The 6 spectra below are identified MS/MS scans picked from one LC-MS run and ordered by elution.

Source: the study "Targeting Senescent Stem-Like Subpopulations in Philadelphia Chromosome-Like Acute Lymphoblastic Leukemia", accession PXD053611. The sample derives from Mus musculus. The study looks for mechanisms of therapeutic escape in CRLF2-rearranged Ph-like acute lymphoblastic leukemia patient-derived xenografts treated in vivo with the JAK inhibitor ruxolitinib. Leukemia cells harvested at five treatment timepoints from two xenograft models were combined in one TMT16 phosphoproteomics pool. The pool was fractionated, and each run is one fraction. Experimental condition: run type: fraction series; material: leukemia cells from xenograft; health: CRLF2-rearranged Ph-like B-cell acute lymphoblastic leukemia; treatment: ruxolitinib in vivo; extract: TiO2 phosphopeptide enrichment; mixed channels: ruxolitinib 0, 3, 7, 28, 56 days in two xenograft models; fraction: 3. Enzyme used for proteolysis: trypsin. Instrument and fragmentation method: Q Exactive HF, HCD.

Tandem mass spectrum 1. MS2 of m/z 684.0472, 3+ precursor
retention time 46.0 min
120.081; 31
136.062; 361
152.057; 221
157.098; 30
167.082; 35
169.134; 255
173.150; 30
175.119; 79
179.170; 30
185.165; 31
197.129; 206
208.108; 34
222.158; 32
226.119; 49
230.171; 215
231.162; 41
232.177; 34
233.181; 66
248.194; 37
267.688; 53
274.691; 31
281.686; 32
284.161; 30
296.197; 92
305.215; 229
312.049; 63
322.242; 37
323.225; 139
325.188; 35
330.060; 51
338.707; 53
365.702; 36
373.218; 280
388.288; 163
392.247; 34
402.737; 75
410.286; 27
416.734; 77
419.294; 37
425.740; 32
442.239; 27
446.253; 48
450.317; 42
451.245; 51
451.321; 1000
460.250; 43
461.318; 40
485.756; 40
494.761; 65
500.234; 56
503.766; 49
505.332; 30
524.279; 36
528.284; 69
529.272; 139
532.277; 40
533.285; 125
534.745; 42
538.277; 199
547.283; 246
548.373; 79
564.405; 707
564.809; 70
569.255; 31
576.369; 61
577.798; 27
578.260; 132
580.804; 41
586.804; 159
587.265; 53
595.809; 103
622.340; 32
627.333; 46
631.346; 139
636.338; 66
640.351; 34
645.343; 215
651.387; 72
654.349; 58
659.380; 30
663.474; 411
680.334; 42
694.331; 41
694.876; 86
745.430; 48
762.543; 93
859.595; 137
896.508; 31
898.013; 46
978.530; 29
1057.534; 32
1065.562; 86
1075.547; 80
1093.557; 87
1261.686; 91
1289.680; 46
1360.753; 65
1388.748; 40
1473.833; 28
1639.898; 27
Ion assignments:
y1 451.321
y2 564.405
y3 663.474
y4 762.543
y5 859.595
b1 461.318
b1 2+ 231.162
b2 2+ 281.686
b3 2+ 338.707
b10 2+ 694.331
b3-NH3 659.380
b4-H3PO4 745.430
b4-H3PO4 2+ 373.218
b5-H3PO4 2+ 416.734
b6-H3PO4 2+ 460.250
b6-H2O 2+ 500.234
b7-H3PO4 2+ 503.766
b8-H3PO4 1093.557
b8-H3PO4 2+ 547.283
b8-H2O 2+ 587.265
b9-H3PO4 2+ 595.809
b10-H3PO4 1289.680
b10-H3PO4 2+ 645.343
b11-H3PO4 1388.748
b11-H3PO4 2+ 694.876
parent-H3PO4 3+ 651.387
internal PV-CO 169.134
internal PV 197.129
internal SPV 284.161
internal PVV 296.197
cleaved tag 305.215
Top hit: (tmtpro)-RTNS(ph)SSSSPVVLK(tmtpro) (0.95)

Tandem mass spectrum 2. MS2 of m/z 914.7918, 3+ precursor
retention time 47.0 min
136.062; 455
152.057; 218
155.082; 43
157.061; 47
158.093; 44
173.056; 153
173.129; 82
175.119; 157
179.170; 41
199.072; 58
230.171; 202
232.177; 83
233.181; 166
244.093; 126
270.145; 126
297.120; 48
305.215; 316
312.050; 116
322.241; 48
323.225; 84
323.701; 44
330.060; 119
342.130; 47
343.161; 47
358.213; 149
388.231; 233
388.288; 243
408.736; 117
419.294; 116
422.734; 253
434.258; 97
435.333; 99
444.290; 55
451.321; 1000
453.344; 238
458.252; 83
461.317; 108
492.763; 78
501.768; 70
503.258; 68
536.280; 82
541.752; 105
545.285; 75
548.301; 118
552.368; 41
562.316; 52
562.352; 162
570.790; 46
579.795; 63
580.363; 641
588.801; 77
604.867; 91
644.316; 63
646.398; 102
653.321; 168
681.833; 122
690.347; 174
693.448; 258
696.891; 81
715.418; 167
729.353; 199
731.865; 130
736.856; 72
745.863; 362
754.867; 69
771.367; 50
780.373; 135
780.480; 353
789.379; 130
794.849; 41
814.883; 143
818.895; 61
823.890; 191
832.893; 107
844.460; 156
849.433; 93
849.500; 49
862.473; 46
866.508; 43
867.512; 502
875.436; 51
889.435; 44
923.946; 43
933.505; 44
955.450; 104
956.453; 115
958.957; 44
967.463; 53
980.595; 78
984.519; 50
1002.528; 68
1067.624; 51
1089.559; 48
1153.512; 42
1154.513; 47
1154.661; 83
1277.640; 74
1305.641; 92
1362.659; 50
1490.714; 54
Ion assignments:
y1 451.321
y2 580.363
y3 693.448
y4 780.480
y5 867.512
y5 2+ 434.258
y6 980.595
y7 1067.624
y8 1154.661
b1 461.317
b3 646.398
b3 2+ 323.701
b12 2+ 794.849
y2-H2O 562.352
y5-H2O 849.500
b4-H3PO4 715.418
b4-H3PO4 2+ 358.213
b5-H3PO4 844.460
b5-H3PO4 2+ 422.734
b6-H3PO4 2+ 458.252
b7-H3PO4 1002.528
b7-H3PO4 2+ 501.768
b7-H2O 2+ 541.752
b8-H3PO4 1089.559
b8-H3PO4 2+ 545.285
b9-H3PO4 2+ 588.801
b10-H3PO4 1305.641
b10-H3PO4 2+ 653.321
b11-H3PO4 1362.659
b11-H3PO4 2+ 681.833
b12-H3PO4 1490.714
b12-H3PO4 2+ 745.863
b13-H3PO4 2+ 789.379
b14-H3PO4 2+ 832.893
b15-H3PO4 2+ 889.435
cleaved tag 305.215
Top hit: (tmtpro)-RANS(ph)EASSSEGQSSLSSLEK(tmtpro) (0.98)

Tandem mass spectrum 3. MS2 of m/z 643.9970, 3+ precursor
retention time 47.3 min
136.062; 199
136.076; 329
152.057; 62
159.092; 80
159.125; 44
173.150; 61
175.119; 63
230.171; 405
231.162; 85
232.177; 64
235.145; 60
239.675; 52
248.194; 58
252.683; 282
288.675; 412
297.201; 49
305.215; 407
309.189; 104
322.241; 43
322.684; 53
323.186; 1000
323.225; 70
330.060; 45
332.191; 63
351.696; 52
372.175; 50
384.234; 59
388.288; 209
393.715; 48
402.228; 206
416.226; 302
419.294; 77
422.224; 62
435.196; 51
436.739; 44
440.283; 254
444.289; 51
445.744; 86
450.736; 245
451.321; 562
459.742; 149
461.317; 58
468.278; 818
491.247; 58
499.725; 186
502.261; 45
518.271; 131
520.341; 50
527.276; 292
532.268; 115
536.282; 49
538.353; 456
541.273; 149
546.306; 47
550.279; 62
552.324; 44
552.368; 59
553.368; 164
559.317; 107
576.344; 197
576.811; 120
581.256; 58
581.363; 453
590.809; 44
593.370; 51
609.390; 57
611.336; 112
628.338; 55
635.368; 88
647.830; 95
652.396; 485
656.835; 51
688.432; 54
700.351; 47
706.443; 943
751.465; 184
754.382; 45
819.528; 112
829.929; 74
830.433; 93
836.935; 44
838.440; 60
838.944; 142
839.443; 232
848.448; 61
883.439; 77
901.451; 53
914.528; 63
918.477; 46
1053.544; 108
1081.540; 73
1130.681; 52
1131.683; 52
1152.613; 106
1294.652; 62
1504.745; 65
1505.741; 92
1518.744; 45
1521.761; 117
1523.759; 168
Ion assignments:
y1 451.321
y2 538.353
y3 652.396
y4 751.465
y5 914.528
b1 461.317
b1 2+ 231.162
b2 576.344
b2 2+ 288.675
b3 2+ 372.175
y2-H2O 520.341
y3-NH3 635.368
b2-NH3 559.317
b3-H3PO4 2+ 323.186
b4-H3PO4 2+ 416.226
b5-H3PO4 918.477
b5-H3PO4 2+ 459.742
b5-H2O 2+ 499.725
b6-H3PO4 1081.540
b6-H3PO4 2+ 541.273
b6-H2O 2+ 581.256
b7-H3PO4 2+ 590.809
b8-H3PO4 1294.652
b8-H3PO4 2+ 647.830
parent-H3PO4 3+ 611.336
imm. Y 136.076
imm. W 159.092
cleaved tag 305.215
Top hit: (tmtpro)-RDS(ph)WSYVNSK(tmtpro) (0.99)

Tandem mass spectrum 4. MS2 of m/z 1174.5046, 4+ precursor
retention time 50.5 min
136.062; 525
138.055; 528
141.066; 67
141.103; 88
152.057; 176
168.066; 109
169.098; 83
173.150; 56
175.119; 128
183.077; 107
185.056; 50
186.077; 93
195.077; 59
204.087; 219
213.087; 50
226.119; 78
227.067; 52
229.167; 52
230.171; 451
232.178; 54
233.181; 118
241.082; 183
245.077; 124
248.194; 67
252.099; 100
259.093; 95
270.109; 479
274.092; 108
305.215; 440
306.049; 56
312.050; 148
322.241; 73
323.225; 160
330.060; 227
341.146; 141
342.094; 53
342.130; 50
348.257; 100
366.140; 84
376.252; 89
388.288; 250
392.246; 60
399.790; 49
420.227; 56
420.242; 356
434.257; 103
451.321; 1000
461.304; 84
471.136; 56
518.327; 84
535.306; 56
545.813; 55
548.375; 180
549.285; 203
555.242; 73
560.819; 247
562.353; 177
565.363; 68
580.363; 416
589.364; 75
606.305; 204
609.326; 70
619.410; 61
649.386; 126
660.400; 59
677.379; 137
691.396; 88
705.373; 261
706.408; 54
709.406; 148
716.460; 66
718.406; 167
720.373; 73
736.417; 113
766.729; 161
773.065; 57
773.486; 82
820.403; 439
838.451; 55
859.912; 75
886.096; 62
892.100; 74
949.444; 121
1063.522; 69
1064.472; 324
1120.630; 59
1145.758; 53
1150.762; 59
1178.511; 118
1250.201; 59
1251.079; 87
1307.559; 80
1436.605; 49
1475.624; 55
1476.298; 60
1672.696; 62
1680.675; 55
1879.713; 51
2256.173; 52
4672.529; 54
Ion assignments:
y1 451.321
y2 580.363
b1 420.242
b2 549.285
b3 606.305
b4 705.373
b5 820.403
b6 949.444
b7 1064.472
b8 1178.511
b9 1307.559
b10 1436.605
b12 1680.675
y2-H2O 562.353
y3-H3PO4 649.386
y4-H3PO4 736.417
y7-H3PO4 1120.630
y7-H3PO4 2+ 560.819
b23-H2O 2+ 1672.696
a1 392.246
a4 677.379
internal K(tmtpro)EE 691.396
cleaved tag 305.215
Top hit: (tmtpro)-DEGVDEDNEEEDEDMEDK(tmtpro)EENEEDREVSS(ph)EK(tmtpro) (0.90); else (tmtpro)-DEGVDEDNEEEDEDMEDK(tmtpro)EENEEDREVS(ph)SEK(tmtpro) (0.05)
Same sequence; the site is what is uncertain.

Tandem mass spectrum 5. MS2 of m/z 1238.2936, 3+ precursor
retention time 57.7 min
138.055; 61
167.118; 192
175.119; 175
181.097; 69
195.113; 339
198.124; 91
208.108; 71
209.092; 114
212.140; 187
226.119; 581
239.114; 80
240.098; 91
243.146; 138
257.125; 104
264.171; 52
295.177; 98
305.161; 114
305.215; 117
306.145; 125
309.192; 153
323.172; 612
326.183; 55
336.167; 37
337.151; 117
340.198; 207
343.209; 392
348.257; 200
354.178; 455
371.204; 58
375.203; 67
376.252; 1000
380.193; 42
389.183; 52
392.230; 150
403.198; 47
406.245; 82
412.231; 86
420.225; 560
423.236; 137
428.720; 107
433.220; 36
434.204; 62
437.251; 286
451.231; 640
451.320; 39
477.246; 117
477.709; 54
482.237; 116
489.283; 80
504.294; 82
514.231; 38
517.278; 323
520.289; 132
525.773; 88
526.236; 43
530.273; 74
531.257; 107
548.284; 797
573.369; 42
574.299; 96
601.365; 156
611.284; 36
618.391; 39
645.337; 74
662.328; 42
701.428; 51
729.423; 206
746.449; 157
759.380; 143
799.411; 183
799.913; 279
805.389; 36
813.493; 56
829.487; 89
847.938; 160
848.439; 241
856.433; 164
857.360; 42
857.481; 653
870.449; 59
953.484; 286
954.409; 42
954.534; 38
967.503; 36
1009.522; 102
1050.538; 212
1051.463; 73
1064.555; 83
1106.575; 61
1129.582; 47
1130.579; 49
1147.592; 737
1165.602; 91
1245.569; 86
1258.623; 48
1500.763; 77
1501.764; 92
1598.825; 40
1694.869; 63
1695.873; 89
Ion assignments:
y1 175.119
y3 343.209
y7 857.360
y8 954.409
y8 2+ 477.709
y9 1051.463
y9 2+ 526.236
y11 1245.569
b1 376.252
b3 601.365
b4 729.423
b5 857.481
b6 954.534
y3-NH3 326.183
y4-H3PO4 412.231
y6-H3PO4 662.328
y7-H3PO4 759.380
y7-H3PO4 2+ 380.193
y8-H3PO4 856.433
y8-H3PO4 2+ 428.720
y9-H3PO4 953.484
y9-H3PO4 2+ 477.246
y10-H3PO4 1050.538
y10-H3PO4 2+ 525.773
y11-H3PO4 1147.592
y11-H3PO4 2+ 574.299
y14-H3PO4 1500.763
y15-H3PO4 2+ 799.411
y16-H3PO4 1694.869
y16-H3PO4 2+ 847.938
a1 348.257
a3 573.369
a4 701.428
a5 829.487
internal QPP 323.172
internal PQQ 354.178
internal QPPP 420.225
internal QQPP 451.231
internal PQQQ 482.237
internal PPPPQ 517.278
internal PPPQQ 548.284
internal PPPQQP 645.337
cleaved tag 305.215
y15-H3PO4 2+ isotope 799.913
y16-H3PO4 2+ isotope 848.439
y14-H3PO4 isotope 1501.764
y16-H3PO4 isotope 1695.873
Top hit: (tmtpro)-APQQQPPPQQPPPPQPPPQQPPPPPSYS(ph)PAR (0.95)

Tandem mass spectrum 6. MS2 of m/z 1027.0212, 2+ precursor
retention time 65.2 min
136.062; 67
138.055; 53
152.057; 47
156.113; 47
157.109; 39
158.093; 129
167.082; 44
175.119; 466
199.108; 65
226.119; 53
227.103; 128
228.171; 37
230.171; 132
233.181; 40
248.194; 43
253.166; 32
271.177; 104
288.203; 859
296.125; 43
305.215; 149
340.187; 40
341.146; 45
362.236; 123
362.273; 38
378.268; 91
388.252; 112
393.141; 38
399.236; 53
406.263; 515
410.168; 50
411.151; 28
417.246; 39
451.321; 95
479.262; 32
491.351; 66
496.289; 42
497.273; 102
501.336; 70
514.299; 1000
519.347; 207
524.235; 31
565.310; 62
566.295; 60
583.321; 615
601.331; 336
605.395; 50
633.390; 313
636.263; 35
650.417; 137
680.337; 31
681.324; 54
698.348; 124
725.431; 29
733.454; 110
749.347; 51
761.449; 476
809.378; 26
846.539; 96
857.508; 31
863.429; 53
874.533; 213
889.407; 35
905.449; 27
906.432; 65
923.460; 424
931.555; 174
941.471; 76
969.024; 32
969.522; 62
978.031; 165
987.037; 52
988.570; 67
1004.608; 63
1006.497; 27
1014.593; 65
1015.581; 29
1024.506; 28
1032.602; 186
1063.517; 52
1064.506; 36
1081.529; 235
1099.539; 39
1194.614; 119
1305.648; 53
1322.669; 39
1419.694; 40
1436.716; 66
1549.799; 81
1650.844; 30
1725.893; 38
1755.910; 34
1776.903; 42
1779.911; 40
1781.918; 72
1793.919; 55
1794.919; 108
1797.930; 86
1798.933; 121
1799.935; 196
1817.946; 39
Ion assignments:
y1 175.119
y2 288.203
y3 417.246
y4 514.299
b1 406.263
b2 519.347
b3 633.390
b4 761.449
b5 874.533
b6 931.555
b7 1032.602
y1-H2O 157.109
y1-NH3 158.093
y2-NH3 271.177
y3-H2O 399.236
y4-H2O 496.289
y4-NH3 497.273
y5-H3PO4 583.321
y6-H3PO4 698.348
y8-H3PO4 923.460
y9-H3PO4 1024.506
y10-H3PO4 1081.529
y11-H3PO4 1194.614
y12-H3PO4 1322.669
y13-H3PO4 1436.716
y14-H3PO4 1549.799
b2-H2O 501.336
b5-NH3 857.508
b7-H2O 1014.593
b7-NH3 1015.581
a1 378.268
a2 491.351
a3 605.395
a4 733.454
a5 846.539
a7 1004.608
parent-H3PO4 2+ 978.031
internal TP 199.108
internal PQ 226.119
internal PE 227.103
internal PEL 340.187
internal PQD 341.146
cleaved tag 305.215
Top hit: (tmtpro)-TLNQLGTPQDS(ph)PELR (0.99)